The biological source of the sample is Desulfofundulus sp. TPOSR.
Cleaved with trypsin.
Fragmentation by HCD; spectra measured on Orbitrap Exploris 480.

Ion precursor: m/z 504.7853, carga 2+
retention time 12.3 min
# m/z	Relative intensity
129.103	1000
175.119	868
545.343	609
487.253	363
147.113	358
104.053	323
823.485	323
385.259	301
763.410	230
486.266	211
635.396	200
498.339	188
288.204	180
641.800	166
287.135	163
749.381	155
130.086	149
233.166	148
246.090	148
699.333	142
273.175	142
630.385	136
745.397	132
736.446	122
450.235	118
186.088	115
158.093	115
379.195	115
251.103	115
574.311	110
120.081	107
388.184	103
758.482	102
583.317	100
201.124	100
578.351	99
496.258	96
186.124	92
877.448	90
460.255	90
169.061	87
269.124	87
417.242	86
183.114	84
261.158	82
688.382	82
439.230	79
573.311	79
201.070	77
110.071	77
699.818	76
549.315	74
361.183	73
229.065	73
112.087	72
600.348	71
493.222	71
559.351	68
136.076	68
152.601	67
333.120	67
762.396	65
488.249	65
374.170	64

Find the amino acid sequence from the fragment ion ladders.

A neutral mass of 1007.556 Da follows from the precursor at m/z 504.7853 with charge 2+.

y series, read from the C-terminus, starting from water plus a proton (19.018):
y1 175.119: +156.101 = R
y2 288.204: +113.085 = L/I
y3 385.259: +97.055 = P
y4 498.339: +113.080 = L/I
y5 635.396: +137.057 = H
y6 736.446: +101.050 = T
y7 823.485: +87.039 = S
Mass difference, last y ion to MH+: 185.08 = maybe A + N, or G + Q; order not shown

Beginning at a proton (1.007), read the b ions from the N-terminus:
b2 186.088: +185.081 = maybe A + N, or G + Q; order not shown
b4 374.170: +188.082 = maybe S + T; order not shown

So far the sequence reads [185.081 Da]STHLPLR, with masses in place of the unread parts. Read L as L or I.

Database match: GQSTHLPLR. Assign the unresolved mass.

- GQ: calculated 185.080, observed 185.081
Its calculated mass is 1007.551 Da, and the precursor gives 1007.556.

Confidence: 0.99
Annotated peaks:
* 110.07 = immonium H
* 112.09 = immonium R-NH3
* 158.09 = a2
* 169.06 = b2-NH3
* 175.12 = y1
* 186.09 = b2
* 288.20 = y2
* 361.18 = b7++
* 374.17 = b4
* 385.26 = y3
* 439.23 = internal STHL
* 493.22 = b5-H2O
* 498.34 = y4
* 635.40 = y5
* 736.45 = y6
* 823.49 = y7